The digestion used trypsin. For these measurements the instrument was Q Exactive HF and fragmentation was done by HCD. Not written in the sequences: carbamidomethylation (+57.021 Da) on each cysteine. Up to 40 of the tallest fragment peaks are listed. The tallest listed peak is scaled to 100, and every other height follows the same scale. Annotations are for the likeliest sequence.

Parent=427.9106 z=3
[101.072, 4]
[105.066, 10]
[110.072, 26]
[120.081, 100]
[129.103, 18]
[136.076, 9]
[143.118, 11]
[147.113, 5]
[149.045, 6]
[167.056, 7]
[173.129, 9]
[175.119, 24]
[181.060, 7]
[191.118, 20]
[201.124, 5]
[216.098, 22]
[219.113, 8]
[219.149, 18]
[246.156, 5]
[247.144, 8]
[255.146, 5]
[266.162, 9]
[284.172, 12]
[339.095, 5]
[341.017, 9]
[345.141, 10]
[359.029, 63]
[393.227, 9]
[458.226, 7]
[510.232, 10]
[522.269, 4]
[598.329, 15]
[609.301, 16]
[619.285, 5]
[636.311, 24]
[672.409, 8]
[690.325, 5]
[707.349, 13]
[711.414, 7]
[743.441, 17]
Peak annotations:
Imm-Q: 101.072
Imm-H: 110.072
y1-H2O: 129.103
y1: 147.113
a2: 173.129
b2: 201.124
y2-H2O: 266.162
y2: 284.172
b4: 458.226
y5: 598.329
y6: 711.414
Proposed sequence: ISQELITNVHK - 0.90
PTMs: none; Chemical formula: C56H96N16O18; Calculated monoisotopic mass: 1280.7089 Da; Error: +0.9 ppm; Matched intensity: 20%; Bonds covered: 6 of 10; Precursor neutral mass: 1280.710 Da; Order taken from the database: I1-S2, Q3-E4, T7-V9